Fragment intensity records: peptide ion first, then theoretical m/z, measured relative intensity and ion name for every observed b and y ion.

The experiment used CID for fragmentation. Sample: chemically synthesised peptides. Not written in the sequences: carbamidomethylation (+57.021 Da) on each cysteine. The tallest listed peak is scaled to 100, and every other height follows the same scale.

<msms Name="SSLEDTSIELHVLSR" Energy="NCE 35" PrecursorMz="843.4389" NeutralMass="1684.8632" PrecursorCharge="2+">
<x>853.4890 611.3624 1053.6051 724.4464 1154.6528 966.5731 1311.6427 474.3035 1269.6797 756.3831 756.4069 1212.5742 375.2350 1424.7268 833.3887 699.8648 635.3435 577.8300 633.2726 1398.7223 962.4313 1075.5154 532.2249 720.3046 1511.7588 1511.8064 799.9229 417.1980 262.1510 656.3250 527.3062 712.8670 288.1554 427.2481 606.7908</x>
<i>100.0 72.6 68.4 55.1 52.2 48.1 35.8 31.8 31.5 29.8 29.8 29.2 26.0 20.2 19.1 18.7 15.4 12.7 11.6 11.6 11.3 10.4 7.8 7.7 7.2 7.2 6.9 5.1 4.6 3.4 2.9 2.7 1.3 1.2 0.9</i>
<assignment>"y7" "y5" "y9" "y6" "y10" "y8" "b12" "y4" "y11" "b14²⁺" "y13²⁺" "b11" "y3" "b13" "b8" "y12²⁺" "y11²⁺" "y10²⁺" "b6" "y12" "b9" "b10" "b5" "b7" "b14" "y13" "y14²⁺" "b4" "y2" "b12²⁺" "y9²⁺" "b13²⁺" "b3" "y7²⁺" "b11²⁺"</assignment>
</msms>

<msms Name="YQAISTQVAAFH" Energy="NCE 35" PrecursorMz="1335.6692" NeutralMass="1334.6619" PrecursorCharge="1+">
<x>1180.5997 860.4261 1033.5312 1044.5472 962.4942 891.4570 973.5101 544.2878 773.3940 672.3464 445.2194 792.3887 476.2504 664.3301 1172.6058 563.2824 374.1823</x>
<i>100.0 61.1 58.4 45.6 44.7 27.5 22.8 22.7 21.6 17.3 16.4 14.5 7.9 3.1 2.9 2.5 0.9</i>
<assignment>"b11" "y8" "b10" "y10" "b9" "b8" "y9" "y5" "y7" "y6" "y4" "b7" "b4" "b6" "y11" "b5" "y3"</assignment>
</msms>

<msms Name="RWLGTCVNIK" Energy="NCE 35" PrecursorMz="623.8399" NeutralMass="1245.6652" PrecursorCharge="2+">
<x>987.4829 1100.5670 873.4399 614.3409 774.3716 550.7871 1090.5714 456.2718 374.2398 260.1969 494.2451 791.4080 343.1877 904.4921 473.3082 513.2932 437.2236 633.3389 734.3865 387.6894 452.7497 545.7893 367.6969</x>
<i>100.0 85.6 69.8 62.3 39.2 31.8 23.5 19.7 19.6 16.4 14.3 9.8 9.5 9.0 7.0 6.8 6.7 4.7 4.5 1.5 1.0 0.8 0.6</i>
<assignment>"b8" "b9" "b7" "b5" "b6" "b9²⁺" "y9" "b3" "y3" "y2" "b8²⁺" "y7" "b2" "y8" "y4" "b4" "b7²⁺" "y5" "y6" "b6²⁺" "y8²⁺" "y9²⁺" "y6²⁺"</assignment>
</msms>

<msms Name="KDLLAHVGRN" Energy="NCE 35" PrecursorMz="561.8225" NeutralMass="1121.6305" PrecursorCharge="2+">
<x>653.3478 495.7958 582.3107 440.2616 497.7751 445.2518 541.3344 879.5159 777.4617 766.4318 346.1833 244.1292 994.5428 990.5844 678.3933 470.2973 357.2133 383.7196 327.1775 291.6590 389.2345 834.4832 289.1619 271.1708</x>
<i>100.0 84.8 82.2 53.7 53.6 50.2 48.9 47.3 45.1 40.6 35.0 33.2 33.1 32.8 31.1 26.7 23.7 9.5 8.0 6.4 5.5 4.9 3.0 1.5</i>
<assignment>"y6" "b9²⁺" "y5" "y8²⁺" "y9²⁺" "y4" "b5" "y8" "b7" "y7" "y3" "b2" "y9" "b9" "b6" "b4" "b3" "y7²⁺" "y6²⁺" "y5²⁺" "b7²⁺" "b8" "y2" "b5²⁺"</assignment>
</msms>

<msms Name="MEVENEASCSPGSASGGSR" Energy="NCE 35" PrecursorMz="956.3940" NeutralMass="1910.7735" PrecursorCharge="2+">
<x>775.3693 862.4013 1109.4640 776.8182 1180.5011 1137.4187 1022.4320 463.2259 826.3525 803.3240 1050.3867 1423.5867 534.2631 732.2869 1449.5620 621.2951 1309.5437 1536.5941 376.1939 890.3560 890.8738 1378.5249 678.3165 1291.4929 1552.6293 489.2014 603.2443 1593.6156 1651.6976 655.2755 1737.6691 360.1588 1650.6371 712.2969 319.1725 1234.4714 590.7542 555.2357</x>
<i>100.0 56.9 50.3 31.2 29.2 26.0 24.8 18.8 17.3 13.1 12.8 12.6 10.4 10.2 9.5 8.2 8.2 6.9 6.5 6.2 6.2 5.5 5.3 4.5 4.4 3.4 3.3 2.1 2.1 1.9 1.9 1.6 1.2 1.2 1.0 0.9 0.5 0.4</i>
<assignment>"y9" "y10" "y12" "y16²⁺" "y13" "b10" "y11" "y5" "y17²⁺" "b7" "b9" "y15" "y6" "b6" "b14" "y7" "y14" "b15" "y4" "b8" "y18²⁺" "b13" "y8" "b12" "y16" "b4" "b5" "b16" "y17" "y14²⁺" "b18" "b3" "b17" "y15²⁺" "y3" "b11" "y13²⁺" "y12²⁺"</assignment>
</msms>

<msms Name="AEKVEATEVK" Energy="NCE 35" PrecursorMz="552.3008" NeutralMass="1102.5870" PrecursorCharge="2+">
<x>775.4196 452.2609 676.3512 428.2504 858.4203 246.1812 903.5146 957.4888 547.3086 329.1819 516.7822 476.2715 628.3301 201.0870 557.2930 375.2238 729.3777 479.2480 388.2134 365.1925 1032.5571</x>
<i>100.0 91.4 82.7 45.6 42.7 30.8 20.7 15.3 11.7 9.2 8.7 7.1 5.0 4.0 3.7 3.5 3.4 0.8 0.5 0.5 0.1</i>
<assignment>"y7" "y8²⁺" "y6" "b4" "b8" "y2" "y8" "b9" "y5" "b3" "y9²⁺" "y4" "b6" "b2" "b5" "y3" "b7" "b9²⁺" "y7²⁺" "b7²⁺" "y9"</assignment>
</msms>

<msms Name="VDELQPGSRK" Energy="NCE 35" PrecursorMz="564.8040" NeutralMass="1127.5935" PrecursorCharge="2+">
<x>544.3202 457.7563 672.3787 344.1452 215.1026 585.2878 785.4628 515.2698 393.2350 447.2674 914.5054 982.4952 390.2459 303.2139 491.7513 1029.5323 682.3406 272.6637 826.3941 336.6930 739.3621</x>
<i>100.0 35.8 20.0 13.4 8.1 7.2 6.5 6.0 3.2 2.6 2.2 2.0 0.9 0.8 0.7 0.7 0.6 0.3 0.3 0.3 0.3</i>
<assignment>"y5" "y8²⁺" "y6" "b3" "b2" "b5" "y7" "y9²⁺" "y7²⁺" "y4" "y8" "b9" "y3" "y2" "b9²⁺" "y9" "b6" "y5²⁺" "b8" "y6²⁺" "b7"</assignment>
</msms>

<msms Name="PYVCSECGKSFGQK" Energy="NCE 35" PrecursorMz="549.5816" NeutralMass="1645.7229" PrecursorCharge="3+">
<x>693.8107 694.3882 775.3423 644.2764 261.1234 456.2238 564.2611 566.2933 360.1918 520.2224 751.4097 541.2257 736.2971 911.4404 1127.5150 332.1928 479.2613 607.2545 750.8159 896.3277 953.3492 240.1343 347.6978 658.2759 1040.4829 686.7867 1081.4441 275.1714 1287.5457 283.6503 584.7417 1372.5660 1168.4762</x>
<i>100.0 100.0 39.9 35.6 13.8 7.4 5.2 5.1 4.8 4.4 3.9 3.4 2.3 2.0 1.6 1.5 1.4 1.0 1.0 0.9 0.8 0.5 0.5 0.5 0.4 0.3 0.3 0.3 0.3 0.2 0.2 0.1 0.1</i>
<assignment>"y12²⁺" "y6" "y13²⁺" "y11²⁺" "b2" "y8²⁺" "y10²⁺" "y5" "b3" "b4" "y7" "b9²⁺" "b6" "y8" "y10" "y3" "y4" "b5" "b13²⁺" "b7" "b8" "y4²⁺" "y6²⁺" "b11²⁺" "y9" "b12²⁺" "b9" "y2" "y11" "y5²⁺" "b10²⁺" "b12" "b10"</assignment>
</msms>

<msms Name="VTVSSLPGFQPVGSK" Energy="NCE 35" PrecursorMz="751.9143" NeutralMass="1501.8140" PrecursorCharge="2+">
<x>916.4887 587.3399 487.2875 1029.5728 1016.5411 615.3461 1116.6047 819.4359 888.4825 1356.7158 1203.6368 1212.6624 474.2558 387.2238 762.4145 291.1663 1113.5939 602.3220 684.3926 1269.6837 1302.7052 458.7480 741.4141 234.1448 390.2347 300.1918 515.2900 410.2216 1403.7529</x>
<i>100.0 17.2 12.5 7.3 6.8 4.4 4.2 3.2 3.2 3.2 2.8 2.7 1.9 1.9 1.7 1.6 1.6 1.5 1.5 1.0 0.9 0.6 0.6 0.5 0.4 0.4 0.3 0.3 0.2</i>
<assignment>"y9" "b6" "y5" "y10" "b10" "y6" "y11" "y8" "b9" "b14" "y12" "b12" "b5" "b4" "y7" "y3" "b11" "y12²⁺" "b7" "b13" "y13" "y9²⁺" "b8" "y2" "y4" "b3" "y10²⁺" "y8²⁺" "y14"</assignment>
</msms>

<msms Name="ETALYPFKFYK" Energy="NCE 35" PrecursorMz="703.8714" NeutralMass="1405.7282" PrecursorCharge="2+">
<x>829.4607 992.5240 588.8262 639.3501 1105.6080 1260.6299 415.2187 415.2340 302.1347 578.2820 496.7657 1176.6451 457.2445 1097.5667 553.3077 310.1761 585.3395 732.4079 675.3348 231.0975 950.4982 822.4033 549.2869 366.7076 1277.6929</x>
<i>100.0 49.2 21.0 13.3 9.5 7.2 7.1 7.1 6.9 6.2 5.9 5.9 5.5 4.8 4.0 3.8 3.2 2.5 1.5 0.8 0.7 0.7 0.4 0.1 0.1</i>
<assignment>"y6" "y7" "y9²⁺" "y10²⁺" "y8" "b10" "b4" "y6²⁺" "b3" "b5" "y7²⁺" "y9" "y3" "b9" "y8²⁺" "y2" "y4" "y5" "b6" "b2" "b8" "b7" "b9²⁺" "y5²⁺" "y10"</assignment>
</msms>

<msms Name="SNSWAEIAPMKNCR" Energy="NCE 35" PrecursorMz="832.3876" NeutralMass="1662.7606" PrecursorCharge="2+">
<x>805.3807 876.4178 989.5019 1118.5446 1189.5817 731.8501 788.3574 595.2944 675.2733 449.1925 688.3341 577.2875 859.3945 708.3280 546.2307 745.3318 335.1496 559.7759 475.1936 495.2546 289.1143 1375.6609 1087.4877 1489.6562 1329.6256 438.7126 1462.6930 665.3165 608.2950 956.4472 1215.5826</x>
<i>100.0 75.7 30.0 21.4 17.1 16.3 11.8 6.2 5.9 5.7 5.3 5.2 5.1 3.5 2.4 2.0 1.7 1.6 1.6 1.5 1.3 1.1 1.1 1.1 1.0 0.9 0.9 0.7 0.5 0.4 0.2</i>
<assignment>"y6" "y7" "y8" "y9" "y10" "y12²⁺" "b7" "y10²⁺" "b6" "y3" "y11²⁺" "y4" "b8" "y5" "b5" "b13²⁺" "y2" "y9²⁺" "b4" "y8²⁺" "b3" "y11" "b10" "b13" "b12" "y7²⁺" "y12" "b12²⁺" "b11²⁺" "b9" "b11"</assignment>
</msms>